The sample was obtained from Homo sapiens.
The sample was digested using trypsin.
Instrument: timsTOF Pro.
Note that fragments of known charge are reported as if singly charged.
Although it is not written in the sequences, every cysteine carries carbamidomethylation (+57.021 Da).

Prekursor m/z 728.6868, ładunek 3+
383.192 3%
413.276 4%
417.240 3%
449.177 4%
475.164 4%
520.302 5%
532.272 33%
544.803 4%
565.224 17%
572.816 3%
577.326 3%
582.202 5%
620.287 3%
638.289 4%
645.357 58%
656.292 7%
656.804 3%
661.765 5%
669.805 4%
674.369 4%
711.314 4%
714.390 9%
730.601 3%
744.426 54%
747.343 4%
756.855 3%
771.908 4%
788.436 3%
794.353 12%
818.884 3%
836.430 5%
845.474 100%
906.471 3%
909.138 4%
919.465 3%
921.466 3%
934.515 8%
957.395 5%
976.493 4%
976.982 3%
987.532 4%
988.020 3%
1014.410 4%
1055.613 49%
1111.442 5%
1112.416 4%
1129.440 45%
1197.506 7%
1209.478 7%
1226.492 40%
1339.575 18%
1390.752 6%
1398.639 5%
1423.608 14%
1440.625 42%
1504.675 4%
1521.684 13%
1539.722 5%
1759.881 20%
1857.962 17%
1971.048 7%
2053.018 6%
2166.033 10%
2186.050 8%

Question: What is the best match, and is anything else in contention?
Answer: MTDGLHNMGGDPITVIDEIR
Confidence: near certain, 99%

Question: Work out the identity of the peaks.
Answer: y7 at 845.474, y5 at 645.357, y6 at 744.426, y9 at 1055.613, b11 at 1129.440, b14 at 1440.625, b12 at 1226.492, y4 at 532.272, b13 at 1339.575, b11++ at 565.224, b14-NH3 at 1423.608, b15-H2O at 1521.684, b12-NH3 at 1209.478, y19 at 2053.018, b11-H2O at 1111.442, b9 at 957.395, b10 at 1014.410, b11-NH3 at 1112.416, y18++ at 976.493, int GDPI at 383.192, y3 at 417.240

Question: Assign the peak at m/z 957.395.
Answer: The signal at m/z 957.395 is annotated b9: the first 9 residues (MTDGLHNMG), charge 1+.